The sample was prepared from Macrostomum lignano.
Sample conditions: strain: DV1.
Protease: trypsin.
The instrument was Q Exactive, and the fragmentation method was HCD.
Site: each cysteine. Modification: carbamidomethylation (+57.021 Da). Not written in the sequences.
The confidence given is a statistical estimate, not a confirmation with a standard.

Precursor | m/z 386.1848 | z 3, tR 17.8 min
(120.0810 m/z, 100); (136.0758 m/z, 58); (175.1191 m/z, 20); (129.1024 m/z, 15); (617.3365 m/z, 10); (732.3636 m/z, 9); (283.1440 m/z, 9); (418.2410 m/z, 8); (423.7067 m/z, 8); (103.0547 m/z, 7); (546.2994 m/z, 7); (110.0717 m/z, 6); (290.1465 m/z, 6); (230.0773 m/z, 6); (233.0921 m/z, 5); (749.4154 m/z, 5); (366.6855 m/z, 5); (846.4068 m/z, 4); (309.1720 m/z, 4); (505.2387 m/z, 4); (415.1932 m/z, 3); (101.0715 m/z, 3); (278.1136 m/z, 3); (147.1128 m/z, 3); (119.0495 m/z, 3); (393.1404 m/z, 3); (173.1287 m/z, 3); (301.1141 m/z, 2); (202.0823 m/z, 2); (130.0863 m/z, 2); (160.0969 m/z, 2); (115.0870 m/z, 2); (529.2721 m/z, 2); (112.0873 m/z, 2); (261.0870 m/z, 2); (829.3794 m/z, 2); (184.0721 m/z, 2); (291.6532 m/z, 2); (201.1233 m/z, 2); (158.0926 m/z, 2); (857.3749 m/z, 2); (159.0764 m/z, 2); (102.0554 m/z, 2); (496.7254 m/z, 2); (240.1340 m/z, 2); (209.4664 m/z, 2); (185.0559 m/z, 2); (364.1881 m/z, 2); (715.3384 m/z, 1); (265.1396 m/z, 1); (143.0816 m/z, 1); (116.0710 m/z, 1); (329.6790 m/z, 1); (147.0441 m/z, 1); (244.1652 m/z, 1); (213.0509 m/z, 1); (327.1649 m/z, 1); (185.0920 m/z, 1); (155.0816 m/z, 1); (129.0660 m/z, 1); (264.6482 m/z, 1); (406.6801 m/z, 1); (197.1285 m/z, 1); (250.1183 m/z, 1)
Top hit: FYNDAQKDR (99%)
Modifications: none; Elemental formula: C50H73N15O17; Theoretical neutral mass: 1155.5309 Da; Mass error: +1.5 ppm; Neutral mass: 1155.533 Da
Annotation: y1 = 175.1191, y2 = 290.1465, y3 = 418.2410, y4 = 546.2994, y5 = 617.3365, y5++ = 309.1720, y6 = 732.3636, y6++ = 366.6855, y7 = 846.4068, y7++ = 423.7067, y8++ = 505.2387, y1-NH3 = 158.0926, y4-NH3 = 529.2721, y4-H2O++ = 264.6482, y4-NH3++ = 265.1396, y6-NH3 = 715.3384, y7-NH3 = 829.3794, y7-NH3++ = 415.1932, y8-NH3++ = 496.7254, a2 = 283.1440, int ND-CO = 202.0823, int ND = 230.0773, int YN-CO = 250.1183, int YN = 278.1136, int NDA = 301.1141, int YND = 393.1404, immonium Q = 101.0715, immonium R-NH3 = 112.0873, immonium F = 120.0810, immonium Y = 136.0758